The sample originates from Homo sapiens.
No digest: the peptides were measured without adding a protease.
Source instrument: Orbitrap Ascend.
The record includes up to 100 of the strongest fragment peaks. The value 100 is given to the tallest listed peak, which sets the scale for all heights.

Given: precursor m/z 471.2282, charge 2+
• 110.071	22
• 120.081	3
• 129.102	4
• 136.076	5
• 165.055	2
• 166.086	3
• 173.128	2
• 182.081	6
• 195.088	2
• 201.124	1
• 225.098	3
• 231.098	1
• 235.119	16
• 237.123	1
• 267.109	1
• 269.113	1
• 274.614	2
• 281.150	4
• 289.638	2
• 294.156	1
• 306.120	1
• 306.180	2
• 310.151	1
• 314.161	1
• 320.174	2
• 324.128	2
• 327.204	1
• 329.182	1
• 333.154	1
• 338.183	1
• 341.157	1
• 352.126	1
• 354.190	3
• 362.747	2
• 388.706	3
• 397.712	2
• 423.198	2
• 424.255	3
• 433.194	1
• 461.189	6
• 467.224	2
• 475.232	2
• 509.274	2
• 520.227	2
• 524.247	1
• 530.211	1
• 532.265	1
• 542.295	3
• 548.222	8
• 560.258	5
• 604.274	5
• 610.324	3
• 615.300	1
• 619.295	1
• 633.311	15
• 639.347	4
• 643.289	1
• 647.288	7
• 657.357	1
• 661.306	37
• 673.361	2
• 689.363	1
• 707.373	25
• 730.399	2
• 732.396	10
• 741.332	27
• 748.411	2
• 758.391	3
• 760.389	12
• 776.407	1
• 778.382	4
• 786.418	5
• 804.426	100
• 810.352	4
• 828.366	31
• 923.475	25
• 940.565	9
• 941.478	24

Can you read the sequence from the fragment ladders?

A precursor at m/z 471.2282 with charge 2+ means a neutral mass of 940.442 Da.

Take water plus a proton (19.018) as the start and read the y series from the C-terminus:
y1 182.081: +163.063 = Y
y2 281.150: +99.069 = V
y4 475.232: +194.082 = a gap that fits G + H (order open)
y5 604.274: +129.042 = E
y6 741.332: +137.058 = H
y7 828.366: +87.034 = S
Gap from the last y ion to MH+: 113.08 = L/I

From the N-terminus, the b series, with one proton (1.007) as its origin:
b2 201.124: +200.117 = a gap that fits L/I + S, or T + V (order open)
b3 338.183: +137.059 = H
b4 467.224: +129.041 = E
b5 524.247: +57.023 = G
b6 661.306: +137.059 = H
From the end of the b ladder to the whole peptide (MH+, less water): 262.13 = a gap that fits V + Y (order open)

We match the spectrum to ISHEGHVY, calculated mass 940.440 Da. These steps cannot tell L from I.

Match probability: 0.99
Matched peaks:
mz,ion
661.306,b6
828.366,y7
741.332,y6
110.071,imm(H)
633.311,a6
182.081,y1
461.189,int HEGH
604.274,y5
136.076,imm(Y)
281.150,y2
810.352,y7-18
324.128,int HEG
320.174,b3-18
475.232,y4
173.128,a2
423.198,int EGHV
467.224,b4
201.124,b2
524.247,b5
294.156,int GHV
306.120,int HEG-18
338.183,b3
Apparently also in the isolation window: HPPTKGSAF [z=2] - y1 166.086, b2 235.119, y2 237.123, y5 509.274, y6 610.324, y7 707.373, b8 776.407, y8 804.426